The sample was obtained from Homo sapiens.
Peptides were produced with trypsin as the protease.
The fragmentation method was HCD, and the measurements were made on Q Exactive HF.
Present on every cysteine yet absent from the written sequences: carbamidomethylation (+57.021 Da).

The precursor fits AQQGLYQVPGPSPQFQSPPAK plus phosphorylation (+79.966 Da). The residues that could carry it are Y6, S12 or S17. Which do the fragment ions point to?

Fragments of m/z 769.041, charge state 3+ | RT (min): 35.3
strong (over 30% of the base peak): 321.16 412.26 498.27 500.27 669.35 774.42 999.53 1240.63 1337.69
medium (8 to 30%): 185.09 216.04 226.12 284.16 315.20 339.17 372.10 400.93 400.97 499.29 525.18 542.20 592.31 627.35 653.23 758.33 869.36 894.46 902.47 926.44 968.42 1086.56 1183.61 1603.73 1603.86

It is on Y6, making the peptide AQQGLY[Phospho]QVPGPSPQFQSPPAK. Take y13++ at 669.35, y12 at 1240.63 and y13 at 1337.69: this evidence fits Y6 and not S12. Agreement with y13++ at 669.35, y9 at 999.53 and y13 at 1337.69 is found for Y6 but not for S17.

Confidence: 99%
Annotated peaks: 185.09 is internal-PS, 216.04 is imm Y(ph), 226.12 is internal-PQ, 315.20 is y3, 339.17 is internal-PGPS, 372.10 is internal-Y[Phospho]Q, 412.26 is y4, 498.27 is b5, 499.29 is y5, 500.27 is y9++, 542.20 is internal-QGLY[Phospho], 592.31 is y11++, 627.35 is y6, 669.35 is y13++, 774.42 is y7, 869.36 is b7, 902.47 is y8, 968.42 is b8, 999.53 is y9, 1086.56 is y10, 1183.61 is y11, 1240.63 is y12, 1337.69 is y13